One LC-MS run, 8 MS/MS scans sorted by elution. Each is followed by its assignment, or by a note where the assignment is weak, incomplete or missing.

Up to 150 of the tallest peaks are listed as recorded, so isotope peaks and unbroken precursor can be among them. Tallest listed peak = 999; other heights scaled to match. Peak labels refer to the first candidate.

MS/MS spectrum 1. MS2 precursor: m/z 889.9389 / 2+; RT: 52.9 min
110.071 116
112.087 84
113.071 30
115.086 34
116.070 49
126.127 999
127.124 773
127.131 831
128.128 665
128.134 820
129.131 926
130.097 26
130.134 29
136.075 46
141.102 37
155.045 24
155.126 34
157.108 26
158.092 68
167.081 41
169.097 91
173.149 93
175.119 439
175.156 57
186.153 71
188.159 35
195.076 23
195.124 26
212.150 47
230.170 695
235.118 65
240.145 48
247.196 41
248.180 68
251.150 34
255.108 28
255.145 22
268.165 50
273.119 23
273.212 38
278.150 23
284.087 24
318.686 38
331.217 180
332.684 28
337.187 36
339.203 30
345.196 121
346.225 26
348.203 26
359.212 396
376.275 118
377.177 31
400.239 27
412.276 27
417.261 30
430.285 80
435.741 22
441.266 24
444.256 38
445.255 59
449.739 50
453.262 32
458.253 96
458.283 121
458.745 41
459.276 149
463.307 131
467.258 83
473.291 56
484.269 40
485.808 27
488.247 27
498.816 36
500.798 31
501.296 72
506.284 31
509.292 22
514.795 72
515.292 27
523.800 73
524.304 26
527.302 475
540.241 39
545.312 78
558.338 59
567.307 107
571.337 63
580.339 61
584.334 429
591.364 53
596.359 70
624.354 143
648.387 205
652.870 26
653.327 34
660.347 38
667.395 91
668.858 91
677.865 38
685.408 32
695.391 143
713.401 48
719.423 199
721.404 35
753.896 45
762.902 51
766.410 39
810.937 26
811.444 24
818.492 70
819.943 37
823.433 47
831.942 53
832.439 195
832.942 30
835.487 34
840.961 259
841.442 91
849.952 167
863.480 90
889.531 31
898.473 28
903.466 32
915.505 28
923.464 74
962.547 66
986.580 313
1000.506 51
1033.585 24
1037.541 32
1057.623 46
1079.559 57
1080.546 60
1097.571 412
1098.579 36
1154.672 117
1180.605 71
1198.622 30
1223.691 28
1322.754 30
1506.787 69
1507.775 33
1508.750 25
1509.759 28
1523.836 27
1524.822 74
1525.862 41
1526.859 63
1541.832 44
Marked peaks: reporter ion 126.127; reporter ion 129.131; reporter ion 127.131; reporter ion 128.134; reporter ion 127.124; cleaved tag 230.170; reporter ion 128.128; y1 175.119; b3-H3PO4 584.334; y9 1097.571; internal PHLLY 624.354; b1 345.196; H immonium 110.071; b6-H3PO4²⁺ 458.253; y11-H3PO4²⁺ 668.858; R-NH3 immonium 112.087; b2 501.296; b7-H3PO4²⁺ 514.795; y10-H3PO4 1180.605; b11-H3PO4 1506.787; y1-NH3 158.092; b8-H3PO4²⁺ 571.337; y9-NH3 1080.546; internal PPHLL 558.338; internal PPHL 445.255; y9-H2O 1079.559; Y immonium 136.075; b11-H3PO4²⁺ 753.896; b2-NH3 484.269; y4 540.241; y6 766.410; y9 13C 1098.579; internal PPHLLY 721.404; y5 653.327; y7 903.466; y3 377.177; reporter ion 130.134; b6-H3PO4 915.505; b7-H3PO4²⁺ 13C 515.292; b9-H3PO4²⁺ 652.870; y1-H2O 157.108; internal PHL 348.203; y2-NH3 273.119
Best hit: (tmt)-DRT(ph)PPHLLYSDR (confident, 99%)
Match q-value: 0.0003

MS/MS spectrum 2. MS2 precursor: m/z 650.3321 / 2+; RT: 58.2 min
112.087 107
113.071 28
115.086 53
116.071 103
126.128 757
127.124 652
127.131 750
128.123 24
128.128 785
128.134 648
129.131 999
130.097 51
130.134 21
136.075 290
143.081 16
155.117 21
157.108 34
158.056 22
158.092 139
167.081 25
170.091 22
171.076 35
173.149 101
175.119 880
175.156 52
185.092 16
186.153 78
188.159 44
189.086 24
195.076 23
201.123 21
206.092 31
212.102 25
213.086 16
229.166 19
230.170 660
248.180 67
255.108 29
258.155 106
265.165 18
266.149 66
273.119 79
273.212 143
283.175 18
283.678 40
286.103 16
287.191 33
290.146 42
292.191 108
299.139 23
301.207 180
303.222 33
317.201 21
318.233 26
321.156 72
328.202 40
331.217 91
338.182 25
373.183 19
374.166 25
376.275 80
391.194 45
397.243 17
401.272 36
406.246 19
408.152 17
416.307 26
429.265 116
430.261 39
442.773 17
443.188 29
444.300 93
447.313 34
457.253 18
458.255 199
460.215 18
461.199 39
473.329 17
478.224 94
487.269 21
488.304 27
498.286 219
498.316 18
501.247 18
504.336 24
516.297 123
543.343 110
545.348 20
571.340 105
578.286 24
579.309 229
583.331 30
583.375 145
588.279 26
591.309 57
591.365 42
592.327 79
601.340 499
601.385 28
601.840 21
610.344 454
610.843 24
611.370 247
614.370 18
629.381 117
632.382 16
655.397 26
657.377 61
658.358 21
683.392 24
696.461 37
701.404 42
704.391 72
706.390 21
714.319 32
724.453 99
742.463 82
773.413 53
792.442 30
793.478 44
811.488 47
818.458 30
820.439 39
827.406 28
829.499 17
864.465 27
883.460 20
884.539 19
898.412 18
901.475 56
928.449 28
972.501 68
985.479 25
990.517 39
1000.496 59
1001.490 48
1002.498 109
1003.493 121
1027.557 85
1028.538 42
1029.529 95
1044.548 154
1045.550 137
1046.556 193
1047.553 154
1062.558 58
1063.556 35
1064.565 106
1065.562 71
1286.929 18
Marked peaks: reporter ion 129.131; y1 175.119; reporter ion 128.128; reporter ion 126.128; reporter ion 127.131; cleaved tag 230.170; reporter ion 127.124; reporter ion 128.134; precursor-H3PO4²⁺ 601.340; b4-H3PO4 611.370; b3-H3PO4 498.286; b1 301.207; a1 273.212; y1-NH3 158.092; b2 429.265; R-NH3 immonium 112.087; b5-H3PO4 724.453; y4 478.224; b8-H3PO4 1027.557; y2-NH3 273.119; y6 704.391; y5 591.309; y8-H3PO4 901.475; y7-H3PO4 773.413; b6-H3PO4 811.488; y3 391.194; y2 290.146; y4-NH3 461.199; a2 401.272; y1-H2O 157.108; y3-NH3 374.166; reporter ion 128.123; reporter ion 130.134; precursor-H3PO4²⁺ 13C 601.840; y3-H2O 373.183; y4-H2O 460.215
Best hit: (tmt)-AQS(ph)LLSTDR (confident, 99%)

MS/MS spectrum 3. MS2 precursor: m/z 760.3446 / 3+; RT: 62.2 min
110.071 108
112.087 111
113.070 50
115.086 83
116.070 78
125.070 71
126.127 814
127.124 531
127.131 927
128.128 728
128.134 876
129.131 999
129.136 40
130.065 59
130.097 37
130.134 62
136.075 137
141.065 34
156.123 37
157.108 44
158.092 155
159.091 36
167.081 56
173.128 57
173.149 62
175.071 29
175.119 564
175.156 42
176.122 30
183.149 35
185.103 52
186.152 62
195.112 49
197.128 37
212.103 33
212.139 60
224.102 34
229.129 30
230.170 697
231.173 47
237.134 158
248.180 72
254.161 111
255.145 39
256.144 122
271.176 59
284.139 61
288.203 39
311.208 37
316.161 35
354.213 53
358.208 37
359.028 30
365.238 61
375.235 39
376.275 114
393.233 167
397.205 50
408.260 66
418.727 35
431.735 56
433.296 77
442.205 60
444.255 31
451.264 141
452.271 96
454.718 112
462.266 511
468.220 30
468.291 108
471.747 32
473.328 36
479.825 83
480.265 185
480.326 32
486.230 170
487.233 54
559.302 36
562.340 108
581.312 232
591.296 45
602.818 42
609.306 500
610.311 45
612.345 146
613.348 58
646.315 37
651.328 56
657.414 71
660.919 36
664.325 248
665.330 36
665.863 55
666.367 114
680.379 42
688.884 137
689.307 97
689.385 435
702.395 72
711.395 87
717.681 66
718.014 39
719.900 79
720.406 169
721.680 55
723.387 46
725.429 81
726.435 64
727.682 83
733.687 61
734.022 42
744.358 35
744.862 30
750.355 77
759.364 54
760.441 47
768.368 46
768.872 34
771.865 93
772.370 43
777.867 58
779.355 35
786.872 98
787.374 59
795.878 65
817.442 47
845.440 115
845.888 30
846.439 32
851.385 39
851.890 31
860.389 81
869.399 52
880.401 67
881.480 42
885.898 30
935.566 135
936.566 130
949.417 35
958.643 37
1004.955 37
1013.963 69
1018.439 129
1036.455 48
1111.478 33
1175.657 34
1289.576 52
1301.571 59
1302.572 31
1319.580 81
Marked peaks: reporter ion 129.131; reporter ion 127.131; reporter ion 128.134; reporter ion 126.127; reporter ion 128.128; cleaved tag 230.170; y1 175.119; reporter ion 127.124; y4 462.266; b3 609.306; y6 664.325; a3 581.312; b2 480.265; b1 393.233; y1-NH3 158.092; Y immonium 136.075; b5-NH3 845.440; R-NH3 immonium 112.087; y14-H3PO4²⁺ 786.872; precursor-H3PO4³⁺ 727.682; b13-H3PO4²⁺ 860.389; y12-H3PO4 1319.580; y8 880.401; reporter ion 130.134; a1 365.238; y2-NH3 271.176; y14-H3PO4²⁺ 13C 787.374; b9-H3PO4²⁺ 651.328; b5²⁺ 431.735; y10-H3PO4 1036.455; cleaved tag 13C 231.173; b3-H2O 591.296; b3 13C 610.311; y1-H2O 157.108; reporter ion 129.136; y3 375.235; y2 288.203; y6-H2O 646.315; y3-NH3 358.208; W immonium 159.091; y6 13C 665.330; y9-H3PO4 949.417; y7 779.355; b6-NH3²⁺ 471.747; b5-NH3 13C 846.439; y4-H2O 444.255; y1 13C 176.122
Best hit: (tmt)-YSEPRPWSS(ph)TDSDSSLR (likely, 70%); (tmt)-YSEPRPWS(ph)STDSDSSLR (unlikely, 30%)
The site of the modification is ambiguous.

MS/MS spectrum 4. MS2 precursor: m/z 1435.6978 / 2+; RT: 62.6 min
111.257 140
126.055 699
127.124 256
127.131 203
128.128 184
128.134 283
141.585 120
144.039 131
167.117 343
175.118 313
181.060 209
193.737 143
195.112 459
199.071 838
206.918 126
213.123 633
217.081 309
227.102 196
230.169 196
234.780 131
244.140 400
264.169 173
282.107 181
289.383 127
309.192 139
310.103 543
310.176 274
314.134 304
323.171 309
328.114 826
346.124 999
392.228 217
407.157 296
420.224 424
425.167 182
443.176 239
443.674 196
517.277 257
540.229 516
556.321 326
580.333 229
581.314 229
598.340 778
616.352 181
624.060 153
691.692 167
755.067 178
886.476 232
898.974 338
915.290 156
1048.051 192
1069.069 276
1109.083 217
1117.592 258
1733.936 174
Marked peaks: b3 346.124; b2-H2O 199.071; b3-H2O 328.114; y5-H3PO4 598.340; b5 540.229; internal PPPQ 420.224; y2-H3PO4 244.140; y1 175.118; internal PPQ 323.171; b2 217.081; internal SEP 314.134; reporter ion 128.134; internal PPPPQ 517.277; reporter ion 127.124; b4 443.176; reporter ion 127.131; reporter ion 128.128; b4-H2O 425.167
Best hit: (ac)-SSEPPPPPQPPTHQASVGLLDTPRS(ph)R (likely, 70%); (ac)-SSEPPPPPQPPTHQASVGLLDT(ph)PRSR (unlikely, 15%)
The site of the modification is ambiguous.

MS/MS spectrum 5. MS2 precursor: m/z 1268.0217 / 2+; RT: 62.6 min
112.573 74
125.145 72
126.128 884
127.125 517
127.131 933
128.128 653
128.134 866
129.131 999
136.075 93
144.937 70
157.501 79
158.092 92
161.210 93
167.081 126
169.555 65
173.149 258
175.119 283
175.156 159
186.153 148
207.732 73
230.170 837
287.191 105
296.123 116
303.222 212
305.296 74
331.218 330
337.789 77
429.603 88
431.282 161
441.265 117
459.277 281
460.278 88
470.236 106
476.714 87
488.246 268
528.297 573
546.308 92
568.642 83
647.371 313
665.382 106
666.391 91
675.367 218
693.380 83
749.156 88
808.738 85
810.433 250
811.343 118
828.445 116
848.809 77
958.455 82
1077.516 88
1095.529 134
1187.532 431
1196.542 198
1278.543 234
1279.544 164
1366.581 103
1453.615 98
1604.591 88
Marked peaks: reporter ion 129.131; reporter ion 127.131; reporter ion 126.128; reporter ion 128.134; cleaved tag 230.170; reporter ion 128.128; b3-H2O 528.297; reporter ion 127.125; b1 331.218; y1 175.119; b2 459.277; y4 488.246; y11 1278.543; b4-H2O 675.367; a1 303.222; y11 13C 1279.544; a2 431.282; y6 811.343; b2-H2O 441.265; a4 665.382; y4-H2O 470.236; Y immonium 136.075; y1-NH3 158.092; b3 546.308; a4 13C 666.391; b2 13C 460.278; b4 693.380
Best hit: (tmt)-TQSFYM(ox)SS(ph)PGPSEYC(cam)PSER (likely, 65%); (tmt)-TQSFYM(ox)S(ph)SPGPSEYC(cam)PSER (unlikely, 15%)
The site of the modification is ambiguous.

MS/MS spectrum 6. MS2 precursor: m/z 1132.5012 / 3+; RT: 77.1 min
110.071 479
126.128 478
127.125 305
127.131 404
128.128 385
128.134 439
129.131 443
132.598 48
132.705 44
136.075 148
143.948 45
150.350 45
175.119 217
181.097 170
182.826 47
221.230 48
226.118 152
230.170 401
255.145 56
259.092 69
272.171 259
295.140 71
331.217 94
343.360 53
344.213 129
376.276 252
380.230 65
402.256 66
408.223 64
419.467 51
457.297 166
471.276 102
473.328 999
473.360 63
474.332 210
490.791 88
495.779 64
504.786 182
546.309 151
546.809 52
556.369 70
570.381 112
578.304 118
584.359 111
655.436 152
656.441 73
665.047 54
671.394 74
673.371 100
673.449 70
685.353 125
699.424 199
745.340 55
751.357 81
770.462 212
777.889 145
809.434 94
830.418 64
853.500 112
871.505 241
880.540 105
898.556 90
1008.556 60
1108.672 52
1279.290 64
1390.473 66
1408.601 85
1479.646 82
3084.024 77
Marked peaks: H immonium 110.071; reporter ion 126.128; reporter ion 129.131; reporter ion 128.134; reporter ion 127.131; cleaved tag 230.170; reporter ion 128.128; reporter ion 127.125; y2 272.171; b6 871.505; y1 175.119; b5 770.462; b4 699.424; b7²⁺ 504.786; b2 457.297; Y immonium 136.075; b1 344.213; b8²⁺ 578.304; b3 570.381; b6-H2O 853.500; y13-H3PO4 1479.646; y7-H3PO4 830.418; b7-H2O²⁺ 495.779; y2-NH3 255.145
Best hit: (tmt)-NIIEATHM(ox)YDNAAEAC(cam)STTEEVFNS(ph)PR (probable, 85%); (tmt)-NIIEATHM(ox)YDNAAEAC(cam)S(ph)TTEEVFNSPR (unlikely, 5%); (tmt)-NIIEATHM(ox)YDNAAEAC(cam)ST(ph)TEEVFNSPR (unlikely, 5%)
The site of the modification is ambiguous.

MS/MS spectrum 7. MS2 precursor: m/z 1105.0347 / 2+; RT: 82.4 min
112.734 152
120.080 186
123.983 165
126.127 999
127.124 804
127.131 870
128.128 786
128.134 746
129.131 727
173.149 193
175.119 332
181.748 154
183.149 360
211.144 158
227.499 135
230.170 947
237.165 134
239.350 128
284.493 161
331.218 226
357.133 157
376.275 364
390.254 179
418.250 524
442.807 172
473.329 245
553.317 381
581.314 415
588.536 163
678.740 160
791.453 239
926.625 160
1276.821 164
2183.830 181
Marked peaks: reporter ion 126.127; cleaved tag 230.170; reporter ion 127.131; reporter ion 127.124; reporter ion 128.128; reporter ion 128.134; reporter ion 129.131; b2 418.250; b3 581.314; a3 553.317; y1 175.119; b5 791.453; b1 331.218; a2 390.254
Best hit: (tmt)-TSYPIYS(ph)SIEAAELAER (possible, 40%); (tmt)-TSYPIY(ph)SSIEAAELAER (unlikely, 25%); (tmt)-TSYPIYSS(ph)IEAAELAER (unlikely, 20%)
The site of the modification is ambiguous.

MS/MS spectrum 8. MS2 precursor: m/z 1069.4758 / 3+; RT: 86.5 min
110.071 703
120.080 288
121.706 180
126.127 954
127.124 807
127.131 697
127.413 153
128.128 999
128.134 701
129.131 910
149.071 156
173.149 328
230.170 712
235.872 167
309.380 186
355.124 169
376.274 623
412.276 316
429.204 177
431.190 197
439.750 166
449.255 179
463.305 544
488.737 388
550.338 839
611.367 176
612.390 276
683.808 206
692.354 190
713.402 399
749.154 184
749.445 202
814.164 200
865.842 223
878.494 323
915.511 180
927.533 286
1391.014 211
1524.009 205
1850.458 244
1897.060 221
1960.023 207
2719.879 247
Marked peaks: reporter ion 128.128; reporter ion 126.127; reporter ion 129.131; y3 550.338; reporter ion 127.124; cleaved tag 230.170; H immonium 110.071; reporter ion 128.134; reporter ion 127.131; y1 376.274; y2 463.305; y4 713.402; b6²⁺ 488.737; b6-H3PO4 878.494; b2-H3PO4 412.276; F immonium 120.080; y6 927.533; b4-H3PO4 612.390; b9²⁺ 683.808; b5-H3PO4 749.445; b4-H2O 692.354; b6-H3PO4²⁺ 439.750
Best hit: (tmt)-S(ph)LLSHEFQDETDT(ph)EEETLYSSK(tmt) (possible, 45%); (tmt)-S(ph)LLSHEFQDET(ph)DTEEETLYSSK(tmt) (possible, 45%)
The site of the modification is ambiguous.

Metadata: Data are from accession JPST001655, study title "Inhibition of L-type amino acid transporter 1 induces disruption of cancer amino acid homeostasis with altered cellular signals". The sample originates from Homo sapiens. Conditions of this sample: material: biliary tract cancer cells; strain: KKU-100; time: 15 min; extract: Fe(III)-IMAC phosphopeptide enrichment. Protease: trypsin. Which instrument? Q Exactive.